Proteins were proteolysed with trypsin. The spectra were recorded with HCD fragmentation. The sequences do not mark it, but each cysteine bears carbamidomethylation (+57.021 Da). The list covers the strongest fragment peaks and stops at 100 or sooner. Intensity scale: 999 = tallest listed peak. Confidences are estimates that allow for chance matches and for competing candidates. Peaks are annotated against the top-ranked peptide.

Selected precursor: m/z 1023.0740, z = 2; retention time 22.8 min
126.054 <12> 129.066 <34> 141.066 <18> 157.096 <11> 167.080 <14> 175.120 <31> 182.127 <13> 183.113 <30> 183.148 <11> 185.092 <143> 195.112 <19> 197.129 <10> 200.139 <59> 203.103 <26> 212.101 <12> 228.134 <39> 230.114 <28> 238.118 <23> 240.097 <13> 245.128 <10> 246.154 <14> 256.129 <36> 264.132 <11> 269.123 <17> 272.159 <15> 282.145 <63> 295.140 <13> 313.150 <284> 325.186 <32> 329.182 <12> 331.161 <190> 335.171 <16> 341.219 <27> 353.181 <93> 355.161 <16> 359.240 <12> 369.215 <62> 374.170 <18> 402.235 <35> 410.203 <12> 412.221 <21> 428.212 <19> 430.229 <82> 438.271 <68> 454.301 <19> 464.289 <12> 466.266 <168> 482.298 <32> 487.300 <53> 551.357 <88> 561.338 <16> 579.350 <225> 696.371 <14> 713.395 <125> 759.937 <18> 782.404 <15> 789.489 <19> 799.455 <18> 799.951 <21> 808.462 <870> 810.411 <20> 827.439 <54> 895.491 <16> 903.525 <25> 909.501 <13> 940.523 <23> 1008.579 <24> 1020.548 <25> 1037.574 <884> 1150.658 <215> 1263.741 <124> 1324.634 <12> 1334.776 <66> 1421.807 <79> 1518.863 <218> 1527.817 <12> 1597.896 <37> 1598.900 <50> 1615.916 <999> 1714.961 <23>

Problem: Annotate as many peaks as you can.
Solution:
175.120 y1 +R
246.154 y2 +A
359.240 y3 +L
487.300 y4 +Q
713.395 y6 +PE
827.439 y7 +N
940.523 y8 +L
1037.574 y9 +P
1150.658 y10 +L
1263.741 y11 +L
1334.776 y12 +A
1421.807 y13 +S
1518.863 y14 +P
759.937 y14(2+)
1615.916 y15 +P
808.462 y15(2+)
203.103 b2 +TT
331.161 b3 +Q
430.229 b4 +V
782.404 b8
895.491 b9 +L
1008.579 b10 +L
696.371 y6-17
810.411 y7-17
1020.548 y9-17
1597.896 y15-18
1598.900 y15-17
799.455 y15-18(2+)
799.951 y15-17(2+)
185.092 b2-18
313.150 b3-18
412.221 b4-18
402.235 a4
195.112 internal PP
197.129 internal VP
200.139 internal QV-28
212.101 internal NP
228.134 internal QV
230.114 internal TQ
238.118 internal PSA-18
256.129 internal PSA
264.132 internal PPS-18
272.159 internal SAL
282.145 internal PPS
325.186 internal QVP
329.182 internal TQV
353.181 internal PPSA
355.161 internal PEQ
369.215 internal PSAL
438.271 internal LPLN
466.266 internal PPSAL
482.298 internal PSALL
579.350 internal PPSALL

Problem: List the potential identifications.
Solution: {"TTQVPPSALLPLNPEQLAR": "99%"}

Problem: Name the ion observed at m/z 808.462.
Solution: That peak, m/z 808.462, is y15(2+): the last 15 residues (PPSALLPLNPEQLAR), charge 2+.